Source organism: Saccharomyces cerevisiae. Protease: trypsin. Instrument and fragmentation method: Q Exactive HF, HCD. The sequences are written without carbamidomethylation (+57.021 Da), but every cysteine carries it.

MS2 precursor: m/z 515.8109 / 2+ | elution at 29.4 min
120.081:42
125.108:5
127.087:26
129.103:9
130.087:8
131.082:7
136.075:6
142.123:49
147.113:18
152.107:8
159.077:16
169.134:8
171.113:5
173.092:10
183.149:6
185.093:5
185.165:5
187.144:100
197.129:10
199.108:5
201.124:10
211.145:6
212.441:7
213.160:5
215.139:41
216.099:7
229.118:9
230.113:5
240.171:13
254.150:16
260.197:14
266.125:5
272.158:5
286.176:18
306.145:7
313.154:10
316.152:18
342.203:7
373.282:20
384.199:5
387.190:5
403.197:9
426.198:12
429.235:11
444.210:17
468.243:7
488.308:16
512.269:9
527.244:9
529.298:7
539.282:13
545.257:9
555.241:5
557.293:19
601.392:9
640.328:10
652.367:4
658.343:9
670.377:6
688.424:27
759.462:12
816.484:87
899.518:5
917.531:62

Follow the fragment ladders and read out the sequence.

Converting the precursor at m/z 515.8109 (2+) to neutral mass gives 1029.607 Da.

y fragments, read from the C-terminus, starting with one water and one proton (19.018):
y1 147.113: +128.095 = K
y2 260.197: +113.084 = L/I
y3 373.282: +113.085 = L/I
y4 488.308: +115.026 = D
y5 601.392: +113.084 = L/I
y6 688.424: +87.032 = S
y7 759.462: +71.038 = A
y8 816.484: +57.022 = G
y9 917.531: +101.047 = T
From the final y ion to the whole peptide (MH+): 113.08 = L/I

We read the b series from the N-terminus, starting from a proton (1.007):
b2 215.139: +214.132 = a gap consistent with L/I + T
b3 272.158: +57.019 = G
b? 658.343: +386.185 = an unassigned stretch
Beyond the last b ion, up to the whole peptide (MH+, less water): 354.26 = an unassigned stretch

The matching sequence is ITGASLDLIK, which has a calculated mass of 1029.607 Da. Telling L from I takes more than these masses.

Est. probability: 99%
Assigned peaks: y1 = 147.113 | y2 = 260.197 | y3 = 373.282 | y4 = 488.308 | y5 = 601.392 | y6 = 688.424 | y7 = 759.462 | y8 = 816.484 | y9 = 917.531 | b2 = 215.139 | b3 = 272.158 | b7 = 658.343 | y1-H2O = 129.103 | y1-NH3 = 130.087 | y9-H2O = 899.518 | b2-H2O = 197.129 | b3-H2O = 254.150 | b7-H2O = 640.328 | a2 = 187.144 | int. TG-CO = 131.082 | int. TG = 159.077 | int. SL = 201.124 | int. GAS = 216.099 | int. LD = 229.118 | int. TGA = 230.113 | int. SLD = 316.152 | int. LDL = 342.203 | int. ASLD = 387.190 | int. SLDL = 429.235